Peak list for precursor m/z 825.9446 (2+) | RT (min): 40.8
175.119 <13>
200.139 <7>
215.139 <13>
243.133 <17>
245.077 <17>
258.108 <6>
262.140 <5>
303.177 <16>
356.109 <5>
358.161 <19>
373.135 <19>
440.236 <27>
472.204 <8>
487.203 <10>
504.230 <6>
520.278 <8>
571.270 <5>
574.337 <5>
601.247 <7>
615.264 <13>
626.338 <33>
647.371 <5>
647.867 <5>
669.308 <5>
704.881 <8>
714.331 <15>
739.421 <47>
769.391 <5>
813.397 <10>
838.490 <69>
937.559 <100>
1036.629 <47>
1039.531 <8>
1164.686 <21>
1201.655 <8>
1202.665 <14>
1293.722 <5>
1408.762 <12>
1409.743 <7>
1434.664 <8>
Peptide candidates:
1) LEDEQVVVLK[+58.0055]HQR, 75%
Measured neutral mass: 1649.875 Da
Peaks accounted for: 175.12 y1, 215.14 a2, 243.13 b2, 245.08 internal ED, 258.11 internal EQ, 303.18 y2, 358.16 b3, 373.14 internal DEQ, 440.24 y3, 472.20 internal DEQV, 487.20 b4, 574.34 y9-NH3++, 615.26 b5, 626.34 y4, 647.37 y10++, 647.87 y10++ isotope, 704.88 y11++, 714.33 b6, 739.42 y5, 813.40 b7, 838.49 y6, 937.56 y7, 1036.63 y8, 1164.69 y9, 1293.72 y10, 1408.76 y11

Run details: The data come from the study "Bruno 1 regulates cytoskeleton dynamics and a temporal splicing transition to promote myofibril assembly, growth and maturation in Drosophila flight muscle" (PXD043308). The biological source of the sample is Drosophila melanogaster. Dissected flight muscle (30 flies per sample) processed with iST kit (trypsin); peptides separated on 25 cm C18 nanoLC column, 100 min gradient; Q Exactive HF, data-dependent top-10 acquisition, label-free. Experimental condition: material: flight muscle. Proteins were cut into peptides with trypsin. Measured on Q Exactive HF (HCD).